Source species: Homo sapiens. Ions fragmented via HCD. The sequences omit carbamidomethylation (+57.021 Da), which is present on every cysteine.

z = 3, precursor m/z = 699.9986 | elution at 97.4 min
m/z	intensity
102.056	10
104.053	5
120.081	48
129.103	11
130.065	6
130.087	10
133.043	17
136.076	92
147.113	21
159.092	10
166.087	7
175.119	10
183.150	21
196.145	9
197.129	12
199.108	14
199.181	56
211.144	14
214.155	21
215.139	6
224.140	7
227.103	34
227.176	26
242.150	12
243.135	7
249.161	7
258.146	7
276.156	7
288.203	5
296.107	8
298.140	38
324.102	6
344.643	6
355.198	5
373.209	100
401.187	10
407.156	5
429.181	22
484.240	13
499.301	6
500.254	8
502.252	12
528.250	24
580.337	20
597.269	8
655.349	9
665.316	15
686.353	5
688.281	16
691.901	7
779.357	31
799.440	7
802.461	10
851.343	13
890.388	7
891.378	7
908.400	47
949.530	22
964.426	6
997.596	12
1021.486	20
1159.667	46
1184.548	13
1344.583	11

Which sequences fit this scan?
ILPEAMVCYLENYEPEK, 99%

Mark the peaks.
147.113 [y1], 276.156 [y2], 373.209 [y3], 502.252 [y4], 665.316 [y5], 779.357 [y6], 908.400 [y7], 1021.486 [y8], 1184.548 [y9], 1344.583 [y10], 227.176 [b2], 655.349 [b6], 129.103 [y1-H2O], 130.087 [y1-NH3], 258.146 [y2-H2O], 355.198 [y3-H2O], 484.240 [y4-H2O], 890.388 [y7-H2O], 891.378 [y7-NH3], 199.181 [a2], 183.150 [LP-CO internal], 199.108 [PE-CO internal], 211.144 [LP internal], 215.139 [LE-CO internal], 227.103 [PE internal], 243.135 [LE internal], 296.107 [CY-CO internal], 298.140 [PEA internal], 324.102 [CY internal], 407.156 [ENY internal], 429.181 [PEAM internal], 528.250 [PEAMV internal], 688.281 [PEAMVC internal], 102.056 [immonium E], 104.053 [immonium M], 133.043 [immonium C(cam)], 136.076 [immonium Y]